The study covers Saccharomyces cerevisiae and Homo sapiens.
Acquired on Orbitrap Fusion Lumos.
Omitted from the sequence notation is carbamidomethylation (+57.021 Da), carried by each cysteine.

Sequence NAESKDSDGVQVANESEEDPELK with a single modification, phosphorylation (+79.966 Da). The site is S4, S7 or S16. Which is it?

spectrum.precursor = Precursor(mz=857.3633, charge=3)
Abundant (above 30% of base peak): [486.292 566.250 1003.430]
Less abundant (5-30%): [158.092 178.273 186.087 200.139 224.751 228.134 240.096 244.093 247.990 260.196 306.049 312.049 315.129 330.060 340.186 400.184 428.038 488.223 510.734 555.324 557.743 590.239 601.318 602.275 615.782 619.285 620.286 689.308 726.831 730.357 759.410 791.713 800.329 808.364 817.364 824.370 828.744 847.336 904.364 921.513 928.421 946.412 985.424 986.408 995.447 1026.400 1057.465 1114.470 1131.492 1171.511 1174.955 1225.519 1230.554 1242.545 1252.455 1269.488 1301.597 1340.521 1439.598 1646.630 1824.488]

It sits on S16: NAESKDSDGVQVANES(+79.97)EEDPELK. b11^2 at 566.250, b10 at 1003.430 and b11 at 1131.492: consistent with S16, not with S7. With the modification on S16 there is a fit to b11^2 at 566.250, b10 at 1003.430 and b11 at 1131.492; with it on S4 there is not.

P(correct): 0.99
Assigned peaks: a2 = 158.09, b2 = 186.09, VQ-28 internal = 200.14, VQ internal = 228.13, NE internal = 244.09, y2 = 260.20, b3 = 315.13, PEL internal = 340.19, DGVQ internal = 400.18, y4 = 486.29, b11^2 = 566.25, y5 = 601.32, b12^2 = 615.78, y6 = 730.36, b8 = 847.34, b9 = 904.36, y8-98 = 928.42, b10-17 = 986.41, b10 = 1003.43, y8 = 1026.40, y9-98 = 1057.47, b11-17 = 1114.47, b11 = 1131.49, y10-98 = 1171.51, b12 = 1230.55, y11-98 = 1242.55, y10-17 = 1252.46, y10 = 1269.49, b13 = 1301.60, y11 = 1340.52, y12 = 1439.60